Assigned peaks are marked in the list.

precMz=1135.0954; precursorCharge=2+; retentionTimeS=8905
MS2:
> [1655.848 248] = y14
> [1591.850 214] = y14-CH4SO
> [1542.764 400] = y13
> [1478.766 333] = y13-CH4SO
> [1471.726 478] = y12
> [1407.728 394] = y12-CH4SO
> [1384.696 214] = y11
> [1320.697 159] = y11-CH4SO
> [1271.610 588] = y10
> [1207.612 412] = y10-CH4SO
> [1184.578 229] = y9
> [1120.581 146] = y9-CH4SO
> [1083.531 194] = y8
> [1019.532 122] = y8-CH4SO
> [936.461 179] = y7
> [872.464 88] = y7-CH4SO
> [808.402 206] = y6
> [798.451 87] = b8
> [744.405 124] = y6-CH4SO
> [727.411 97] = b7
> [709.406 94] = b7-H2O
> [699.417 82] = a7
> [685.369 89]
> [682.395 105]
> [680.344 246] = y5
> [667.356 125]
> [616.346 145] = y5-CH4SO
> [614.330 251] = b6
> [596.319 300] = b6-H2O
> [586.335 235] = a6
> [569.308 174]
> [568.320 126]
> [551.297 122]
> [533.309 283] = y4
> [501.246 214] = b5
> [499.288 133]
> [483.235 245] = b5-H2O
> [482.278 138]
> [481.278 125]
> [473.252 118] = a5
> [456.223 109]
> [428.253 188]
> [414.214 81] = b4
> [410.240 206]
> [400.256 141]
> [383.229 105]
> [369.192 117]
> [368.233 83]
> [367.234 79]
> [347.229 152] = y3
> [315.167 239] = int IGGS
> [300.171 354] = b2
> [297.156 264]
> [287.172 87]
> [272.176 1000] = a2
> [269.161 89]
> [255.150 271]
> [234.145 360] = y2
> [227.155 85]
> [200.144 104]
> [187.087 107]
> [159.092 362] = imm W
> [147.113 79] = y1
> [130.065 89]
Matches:
- WIGGSILASLSTFQQM(+15.99)WISK: 0.99
Modifications: oxidation on M16
Chemical formula: C105H161N25O29S
Error: +6.6 ppm
Matched intensity: 75%
Precursor neutral mass: 2268.176 Da
Order taken from the database: W1-I2

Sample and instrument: The biological material was derived from Homo sapiens. Sample conditions: material: stimulated saliva; extract: LysC and trypsin digest; method: nano-LC C18 reversed phase, Q Exactive HF, top12 DDA HCD. Frag. method: HCD.